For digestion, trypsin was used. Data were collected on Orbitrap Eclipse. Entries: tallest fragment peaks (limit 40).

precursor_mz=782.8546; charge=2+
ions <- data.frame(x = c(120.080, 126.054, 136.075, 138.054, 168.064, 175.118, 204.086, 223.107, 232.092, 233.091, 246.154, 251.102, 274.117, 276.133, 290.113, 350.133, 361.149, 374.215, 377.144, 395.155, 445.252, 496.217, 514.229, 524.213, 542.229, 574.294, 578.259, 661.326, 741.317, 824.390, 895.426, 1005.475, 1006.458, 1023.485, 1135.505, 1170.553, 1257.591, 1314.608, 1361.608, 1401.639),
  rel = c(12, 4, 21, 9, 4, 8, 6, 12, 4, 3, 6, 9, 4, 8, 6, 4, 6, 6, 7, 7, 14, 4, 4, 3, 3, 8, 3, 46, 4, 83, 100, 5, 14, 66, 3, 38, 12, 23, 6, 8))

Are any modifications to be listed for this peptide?
No modification to report.

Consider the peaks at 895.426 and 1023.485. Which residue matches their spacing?
The residue mass of glutamine (Q) is 128.059, which matches the gap of 128.059.

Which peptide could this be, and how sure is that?
YSGSFQAYSEAQAR
Probability: 0.99

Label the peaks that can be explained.
175.118 = y1, 246.154 = y2, 374.215 = y3, 445.252 = y4, 574.294 = y5, 661.326 = y6, 824.390 = y7, 895.426 = y8, 1023.485 = y9, 1170.553 = y10, 1257.591 = y11, 1314.608 = y12, 1401.639 = y13, 251.102 = b2, 395.155 = b4, 542.229 = b5, 741.317 = b7, 1005.475 = y9-H2O, 1006.458 = y9-NH3, 233.091 = b2-H2O, 290.113 = b3-H2O, 377.144 = b4-H2O, 524.213 = b5-H2O, 223.107 = a2, 514.229 = a5, 232.092 = int. SGS, 276.133 = int. FQ, 120.080 = imm. F, 136.075 = imm. Y

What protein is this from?
Transmembrane protein (TGME49_241240, S8GFM4), residues 112 to 125.

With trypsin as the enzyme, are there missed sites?
Zero.